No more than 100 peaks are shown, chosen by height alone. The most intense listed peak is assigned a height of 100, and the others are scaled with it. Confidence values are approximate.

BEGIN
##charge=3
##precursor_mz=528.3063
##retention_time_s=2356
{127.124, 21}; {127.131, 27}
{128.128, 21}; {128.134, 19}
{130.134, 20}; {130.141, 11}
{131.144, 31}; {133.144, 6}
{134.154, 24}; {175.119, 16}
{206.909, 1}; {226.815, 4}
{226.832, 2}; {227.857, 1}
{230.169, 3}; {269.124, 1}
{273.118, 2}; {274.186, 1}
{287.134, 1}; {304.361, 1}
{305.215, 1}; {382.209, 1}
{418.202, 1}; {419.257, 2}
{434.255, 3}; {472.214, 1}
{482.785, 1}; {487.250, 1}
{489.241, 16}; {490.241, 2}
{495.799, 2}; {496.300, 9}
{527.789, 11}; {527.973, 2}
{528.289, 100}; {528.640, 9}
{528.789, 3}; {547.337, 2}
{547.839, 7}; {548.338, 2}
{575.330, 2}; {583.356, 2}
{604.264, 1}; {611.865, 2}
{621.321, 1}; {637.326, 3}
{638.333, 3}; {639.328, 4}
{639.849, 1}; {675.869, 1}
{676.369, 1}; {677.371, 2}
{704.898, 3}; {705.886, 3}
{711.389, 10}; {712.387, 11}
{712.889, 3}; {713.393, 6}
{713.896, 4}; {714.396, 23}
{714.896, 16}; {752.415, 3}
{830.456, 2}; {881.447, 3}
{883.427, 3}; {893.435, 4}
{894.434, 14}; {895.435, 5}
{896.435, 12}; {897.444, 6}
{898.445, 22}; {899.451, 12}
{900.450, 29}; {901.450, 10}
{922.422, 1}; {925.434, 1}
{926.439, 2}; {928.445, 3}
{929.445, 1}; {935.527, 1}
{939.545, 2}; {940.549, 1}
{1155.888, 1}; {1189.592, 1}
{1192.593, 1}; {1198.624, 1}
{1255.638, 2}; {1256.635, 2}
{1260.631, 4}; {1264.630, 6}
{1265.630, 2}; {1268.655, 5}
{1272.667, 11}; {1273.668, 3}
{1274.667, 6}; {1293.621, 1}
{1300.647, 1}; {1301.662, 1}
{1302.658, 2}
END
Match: (tmtpro)-ELK(tmtpro)DAGADR (near certain, 99%)
Error: -0.1 ppm
Matched intensity: 36%
Cleavages seen: 7 of 8
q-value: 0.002
Measured neutral mass: 1581.897 Da
Stretches of unproven order: A7-D8
Ions assigned: 131.144 reporter | 127.131 reporter | 134.154 reporter | 128.128 reporter | 127.124 reporter | 130.134 reporter | 128.134 reporter | 489.241 y5 | 175.119 y1 | 130.141 reporter | 547.839 b4²⁺ | 133.144 reporter | 704.898 b8²⁺ | 434.255 b1 | 575.330 y8²⁺ | 611.865 b6²⁺ | 273.118 y2-NH3 | 583.356 b5²⁺ | 490.241 y5 iso1 | 548.338 b4²⁺ iso1 | 547.337 b2 | 604.264 y6 | 305.215 cleaved tag | 418.202 y4 | 472.214 y5-NH3

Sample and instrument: Proteolysis was carried out with trypsin. Spectra were acquired on Orbitrap Fusion Lumos.